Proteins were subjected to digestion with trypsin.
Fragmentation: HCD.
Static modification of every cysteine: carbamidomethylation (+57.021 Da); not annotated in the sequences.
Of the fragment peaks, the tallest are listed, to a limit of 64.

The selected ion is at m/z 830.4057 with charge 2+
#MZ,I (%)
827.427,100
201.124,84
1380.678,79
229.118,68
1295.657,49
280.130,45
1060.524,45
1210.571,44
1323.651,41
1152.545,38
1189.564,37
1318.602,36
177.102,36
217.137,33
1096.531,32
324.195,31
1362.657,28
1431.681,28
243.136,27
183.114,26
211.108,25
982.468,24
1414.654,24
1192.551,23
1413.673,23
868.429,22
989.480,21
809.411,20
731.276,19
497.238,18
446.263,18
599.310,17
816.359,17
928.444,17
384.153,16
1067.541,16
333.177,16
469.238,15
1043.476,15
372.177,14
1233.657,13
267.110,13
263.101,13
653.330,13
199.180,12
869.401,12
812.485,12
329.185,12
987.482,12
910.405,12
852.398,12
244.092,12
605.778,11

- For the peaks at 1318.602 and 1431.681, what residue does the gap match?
  The gap is 113.079, which matches leucine or isoleucine (L/I), residue mass 113.084.

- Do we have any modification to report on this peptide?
  Nope.

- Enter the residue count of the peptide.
  15 residues long.

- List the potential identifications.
  EVLEEARPGDNIGFN, probability 0.99

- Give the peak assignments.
  * 280.13 = y2
* 989.48 = y9
* 1060.52 = y10
* 1189.56 = y11
* 1318.60 = y12
* 1431.68 = y13
* 229.12 = b2
* 827.43 = b7
* 1096.53 = b10
* 1210.57 = b11
* 1323.65 = b12
* 1380.68 = b13
* 263.10 = y2-NH3
* 816.36 = y8-NH3
* 1413.67 = y13-H2O
* 1414.65 = y13-NH3
* 211.11 = b2-H2O
* 324.20 = b3-H2O
* 809.41 = b7-H2O
* 1192.55 = b11-H2O
* 653.33 = b12-H2O^2
* 1362.66 = b13-H2O
* 201.12 = a2
* 1295.66 = a12
* 243.14 = internal LE
* 372.18 = internal LEE
* 384.15 = internal PGDN
* 497.24 = internal PGDNI

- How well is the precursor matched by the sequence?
  Expected m/z 830.4023; deviation +4.1 ppm.

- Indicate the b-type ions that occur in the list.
  b2, b7, b10, b11, b12 and b13.

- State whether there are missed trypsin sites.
  Zero.

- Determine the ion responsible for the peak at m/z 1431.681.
  The peak at m/z 1431.681 comes from y13, that is, the last 13 residues (LEEARPGDNIGFN), charge 1+.